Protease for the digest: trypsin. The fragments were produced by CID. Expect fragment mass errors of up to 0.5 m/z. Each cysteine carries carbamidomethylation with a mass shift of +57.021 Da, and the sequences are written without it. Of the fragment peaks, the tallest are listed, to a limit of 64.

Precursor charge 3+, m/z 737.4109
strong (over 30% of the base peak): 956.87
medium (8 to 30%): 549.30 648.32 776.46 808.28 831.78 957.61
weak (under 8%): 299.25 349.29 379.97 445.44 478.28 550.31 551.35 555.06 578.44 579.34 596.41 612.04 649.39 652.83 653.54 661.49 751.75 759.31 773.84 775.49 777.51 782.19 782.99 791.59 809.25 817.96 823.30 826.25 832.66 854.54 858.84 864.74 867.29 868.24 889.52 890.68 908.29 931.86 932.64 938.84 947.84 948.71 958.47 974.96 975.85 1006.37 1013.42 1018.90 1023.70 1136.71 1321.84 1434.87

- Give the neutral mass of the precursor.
  The m/z less the proton mass (1.00728), all multiplied by 3, is 2209.211 Da.

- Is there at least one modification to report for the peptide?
  No, there is none to report.

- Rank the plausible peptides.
  ANIPSILVNKGDVIQVAESSR (prob. 0.99)

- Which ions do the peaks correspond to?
  y4 478.28, y5 549.30, y5 13C 550.31, y6 648.32, y6 13C 649.39, y14^2 751.75, y7 776.46, y7 13C 777.51, b15^2 782.19, y15^2 808.28, b16^2 831.78, y16^2 864.74, b17^2 867.29, y8 889.52, y8 13C 890.68, y17^2 908.29, b18^2 931.86, y18^2 956.87, y19^2 1013.42, b14 1434.87

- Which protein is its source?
  Small ribosomal subunit protein uS4A (rpsD1, Q6MJ35, Bdellovibrio bacteriovorus), residues 132 to 152.